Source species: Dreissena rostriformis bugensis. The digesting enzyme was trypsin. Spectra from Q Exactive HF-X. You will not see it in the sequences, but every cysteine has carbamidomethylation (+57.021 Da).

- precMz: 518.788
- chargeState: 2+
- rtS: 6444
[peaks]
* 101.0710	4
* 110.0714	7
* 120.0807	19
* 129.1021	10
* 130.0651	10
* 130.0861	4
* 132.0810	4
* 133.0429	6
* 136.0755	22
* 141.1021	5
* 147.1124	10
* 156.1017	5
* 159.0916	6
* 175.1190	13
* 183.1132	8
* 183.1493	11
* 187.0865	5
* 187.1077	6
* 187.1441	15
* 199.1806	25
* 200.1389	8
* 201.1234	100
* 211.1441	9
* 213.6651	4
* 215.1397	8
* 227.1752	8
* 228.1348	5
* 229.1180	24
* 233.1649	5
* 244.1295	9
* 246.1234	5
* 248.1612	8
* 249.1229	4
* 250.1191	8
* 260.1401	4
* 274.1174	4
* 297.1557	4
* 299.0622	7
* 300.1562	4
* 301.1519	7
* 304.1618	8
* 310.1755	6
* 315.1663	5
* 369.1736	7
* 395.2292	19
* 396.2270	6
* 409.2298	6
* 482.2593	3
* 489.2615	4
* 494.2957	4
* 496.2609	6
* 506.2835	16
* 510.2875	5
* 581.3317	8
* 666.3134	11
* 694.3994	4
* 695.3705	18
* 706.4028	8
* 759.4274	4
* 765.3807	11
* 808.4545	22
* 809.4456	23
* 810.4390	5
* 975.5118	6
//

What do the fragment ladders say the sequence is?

Taking the precursor at m/z 518.788 with its charge of 2+, we get a neutral mass of 1035.561 Da.

We read the y series from the C-terminus, starting from water plus a proton (19.018):
y1 147.1124: +128.0946 = K
y2 248.1612: +101.0488 = T
y3 395.2292: +147.0680 = F
y4 494.2957: +99.0665 = V
y5 581.3317: +87.0360 = S
y6 695.3705: +114.0388 = N
y7 808.4545: +113.0840 = L/I
Whole peptide (MH+) minus the last y ion: 228.11 = perhaps D + L/I, or E + V (order unknown)

Partial sequence: [228.11]LNSVFTK. Mass does not tell L from I, so L stands for either.

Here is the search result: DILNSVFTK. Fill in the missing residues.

DI accounts for the 228.11 gap (calc. 228.111).
Total: 1035.560 Da calculated, 1035.561 Da from the precursor.

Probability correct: 0.99
Fragment matches:
147.1124: y1
248.1612: y2
395.2292: y3
494.2957: y4
581.3317: y5
695.3705: y6
808.4545: y7
229.1180: b2
129.1021: y1-H2O
130.0861: y1-NH3
201.1234: a2
297.1557: LNS-H2O internal
301.1519: NSV internal
315.1663: LNS internal
120.0807: F immonium